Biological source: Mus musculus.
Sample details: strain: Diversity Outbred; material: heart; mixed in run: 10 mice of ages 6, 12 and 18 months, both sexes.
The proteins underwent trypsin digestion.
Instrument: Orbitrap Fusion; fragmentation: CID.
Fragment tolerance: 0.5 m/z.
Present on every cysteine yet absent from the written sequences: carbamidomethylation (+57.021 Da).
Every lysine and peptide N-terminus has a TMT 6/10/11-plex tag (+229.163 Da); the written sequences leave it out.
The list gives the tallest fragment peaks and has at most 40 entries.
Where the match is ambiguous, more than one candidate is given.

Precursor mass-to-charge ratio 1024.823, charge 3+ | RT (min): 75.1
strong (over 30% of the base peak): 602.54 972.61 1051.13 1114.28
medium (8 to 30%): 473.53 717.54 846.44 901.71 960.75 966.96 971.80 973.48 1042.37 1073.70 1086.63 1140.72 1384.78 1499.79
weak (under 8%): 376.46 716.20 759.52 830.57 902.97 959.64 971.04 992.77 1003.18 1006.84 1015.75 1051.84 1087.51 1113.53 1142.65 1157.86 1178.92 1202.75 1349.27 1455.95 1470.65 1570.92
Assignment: EEAAEAAAPASQN(deam)GDDLENLEDPEK - 90%
Chemical formula: C122[13C]8H204N30[15N]2O53 | Monoisotopic mass: 3071.4461 Da | Cleavages seen: 13 of 24 | Organism: Mus musculus
Interpreted peaks:
mz,ion
376.46,y1
602.54,y3
717.54,y4
846.44,y5
959.64,y6
1073.70,y7
1202.75,y8
716.20,y10^2
966.96,y15^2
1051.13,y17^2
1086.63,y18^2
1157.86,y20^2
759.52,b5
830.57,b6
901.71,b7
972.61,b8
1140.72,b10
1114.28,b20^2
1178.92,b21^2
1042.37,y17-H2O^2
973.48,b8 13C